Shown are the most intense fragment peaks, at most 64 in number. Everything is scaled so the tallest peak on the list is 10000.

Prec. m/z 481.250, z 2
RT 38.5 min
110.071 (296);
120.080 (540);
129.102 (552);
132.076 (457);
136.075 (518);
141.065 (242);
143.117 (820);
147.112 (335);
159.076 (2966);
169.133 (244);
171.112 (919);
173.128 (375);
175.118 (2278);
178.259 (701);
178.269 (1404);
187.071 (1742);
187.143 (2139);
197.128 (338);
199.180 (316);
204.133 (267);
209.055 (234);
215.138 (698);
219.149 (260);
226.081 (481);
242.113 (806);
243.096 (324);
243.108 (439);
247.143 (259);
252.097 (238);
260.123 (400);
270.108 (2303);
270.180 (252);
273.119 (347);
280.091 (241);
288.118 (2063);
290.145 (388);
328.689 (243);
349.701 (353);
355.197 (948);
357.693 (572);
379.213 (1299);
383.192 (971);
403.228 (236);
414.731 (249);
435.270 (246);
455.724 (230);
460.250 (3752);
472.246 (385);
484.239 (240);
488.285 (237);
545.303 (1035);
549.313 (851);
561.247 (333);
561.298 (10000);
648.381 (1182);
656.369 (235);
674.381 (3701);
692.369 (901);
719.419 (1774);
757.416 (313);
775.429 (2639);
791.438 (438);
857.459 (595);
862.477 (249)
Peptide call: DATLTGLDR
Probability: 99%
Other candidates: none
Formula: C39H68N12O16; Calculated monoisotopic mass: 960.4876 Da; Explained intensity: 68%; Observed mass: 960.485 Da; Order not fixed by the main ion series: D1-A2
Assigned peaks: y1 (175.118), y2 (290.145), y3 (403.228), y4 (460.250), y5 (561.298), y6 (674.381), y7 (775.429), b2 (187.071), b3 (288.118), y2-NH3 (273.119), y6-H2O (656.369), y6-H2O++ (328.689), y7-H2O (757.416), y7-H2O++ (379.213), y8-H2O++ (414.731), b3-H2O (270.108), b4-H2O (383.192), b5-H2O (484.239), a2 (159.076), a3 (260.123), prec-H2O++ (472.246), int(GL-CO) (143.117), int(GL) (171.112), int(TL-CO) (187.143), int(TL-H2O) (197.128), int(TL) (215.138)

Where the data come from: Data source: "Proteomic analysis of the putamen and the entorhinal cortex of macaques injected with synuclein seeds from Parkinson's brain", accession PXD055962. Experimental condition: organism: Papio (baboon). The digestion used trypsin. MS2 spectra: HCD, acquired on Orbitrap Fusion Lumos.